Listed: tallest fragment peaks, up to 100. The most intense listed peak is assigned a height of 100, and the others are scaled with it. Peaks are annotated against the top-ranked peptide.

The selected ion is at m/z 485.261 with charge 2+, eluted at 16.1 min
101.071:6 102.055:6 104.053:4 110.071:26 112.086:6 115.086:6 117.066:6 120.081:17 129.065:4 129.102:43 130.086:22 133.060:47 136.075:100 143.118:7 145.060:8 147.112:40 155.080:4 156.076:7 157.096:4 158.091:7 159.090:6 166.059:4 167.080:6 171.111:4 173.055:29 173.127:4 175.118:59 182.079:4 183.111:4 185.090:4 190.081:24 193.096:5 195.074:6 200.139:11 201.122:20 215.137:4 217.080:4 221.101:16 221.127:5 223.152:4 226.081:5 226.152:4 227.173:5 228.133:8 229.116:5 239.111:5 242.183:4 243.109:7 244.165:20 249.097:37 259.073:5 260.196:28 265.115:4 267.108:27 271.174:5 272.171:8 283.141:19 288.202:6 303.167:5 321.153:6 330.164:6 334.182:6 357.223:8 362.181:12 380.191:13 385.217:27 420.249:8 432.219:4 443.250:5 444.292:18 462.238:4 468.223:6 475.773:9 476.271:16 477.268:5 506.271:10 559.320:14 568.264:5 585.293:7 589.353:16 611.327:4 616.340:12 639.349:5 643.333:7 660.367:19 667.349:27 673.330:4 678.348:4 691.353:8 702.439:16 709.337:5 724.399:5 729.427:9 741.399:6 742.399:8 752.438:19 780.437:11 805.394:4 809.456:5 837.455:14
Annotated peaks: y1 +N at 133.060; y2 +G at 190.081; y3 +L at 303.167; y6 +PGQ at 585.293; y7 +R at 741.399; b2 +DL at 229.116; b3 +R at 385.217; b6 +PGQ at 667.349; b6 2+ at 334.182; b7 +L at 780.437; b8 +G at 837.455; y2-NH3 at 173.055; y6-NH3 at 568.264; a2 at 201.122; a3 at 357.223; a7 at 752.438; a8 at 809.456; internal PGQ at 283.141; immonium Q at 101.071; immonium R-NH3 at 112.086
Putative IDs: {"DLRPGQLGN": "high"}
Mods: none; Backbone bonds with an ion: 5 of 8; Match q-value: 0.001; Neutral mass: 968.507 Da; Peptide ends: one end was not made by the enzyme; Residues the ladder does not order: D1-L2, P4-Q6

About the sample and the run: Taxonomy: Arabidopsis thaliana. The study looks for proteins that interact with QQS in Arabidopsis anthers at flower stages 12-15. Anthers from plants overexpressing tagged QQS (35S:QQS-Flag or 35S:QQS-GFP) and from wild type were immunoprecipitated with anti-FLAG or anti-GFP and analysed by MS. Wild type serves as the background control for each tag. Anthers at flower stages 12-15 were collected; proteins were immunoprecipitated via the FLAG or GFP tag and analysed by LC-MS/MS on an LTQ instrument. Digestion protease: trypsin. Spectra were acquired by HCD fragmentation; the instrument was LTQ.